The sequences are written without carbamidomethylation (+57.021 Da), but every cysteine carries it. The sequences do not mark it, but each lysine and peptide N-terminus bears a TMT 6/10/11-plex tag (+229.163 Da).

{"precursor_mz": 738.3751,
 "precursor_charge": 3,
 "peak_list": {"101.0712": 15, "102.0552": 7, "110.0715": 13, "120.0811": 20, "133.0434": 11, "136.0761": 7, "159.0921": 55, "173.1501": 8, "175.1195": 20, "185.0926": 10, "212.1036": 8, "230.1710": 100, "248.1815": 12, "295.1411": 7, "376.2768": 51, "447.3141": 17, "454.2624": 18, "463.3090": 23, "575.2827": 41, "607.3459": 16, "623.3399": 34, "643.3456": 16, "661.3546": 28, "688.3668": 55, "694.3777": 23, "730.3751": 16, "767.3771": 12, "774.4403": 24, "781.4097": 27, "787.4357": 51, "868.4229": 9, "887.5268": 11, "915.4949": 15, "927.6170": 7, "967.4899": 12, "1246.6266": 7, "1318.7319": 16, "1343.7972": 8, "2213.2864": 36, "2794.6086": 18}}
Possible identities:
1) ANCLVQTTEWSACSK - high, 99%
Elemental formula: C88[13C]8H155N23[15N]2O30S2
Precursor mass error: +0.6 ppm
Share of listed intensity explained: 59%
Cleavages seen: 10 of 14
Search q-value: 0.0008
Protein's organism: Homo sapiens
Measured neutral mass: 2212.103 Da
Residues the ladder does not order: A1-C3, T7-E9
Identified fragments:
imm(Q)	101.07
imm(E)	102.06
imm(C(cam))	133.04
imm(W)	159.09
whole tag	230.17
y1	376.28
y2	463.31
b3	575.28
y3	623.34
b4	688.37
y4	694.38
y5	781.41
b5	787.44
b6	915.49
y6	967.49
b9	1246.63

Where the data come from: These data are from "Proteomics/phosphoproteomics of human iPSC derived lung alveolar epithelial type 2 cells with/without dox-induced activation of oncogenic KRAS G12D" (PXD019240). The biological material was derived from Homo sapiens. Recorded for this sample: strain: iPSC line with NKX2-1 GFP and SFTPC tdTomato reporters; material: iPSC-derived alveolar epithelial type 2 cells; genotype: doxycycline-inducible KRAS G12D in AAVS1; extract: whole proteome; tmt mix: doxycycline vs vehicle. Digested with trypsin. Measurements were performed with Q Exactive HF-X as the instrument. The peak lists were processed by MaxQuant, which moves fragments of known charge to their 1+ m/z.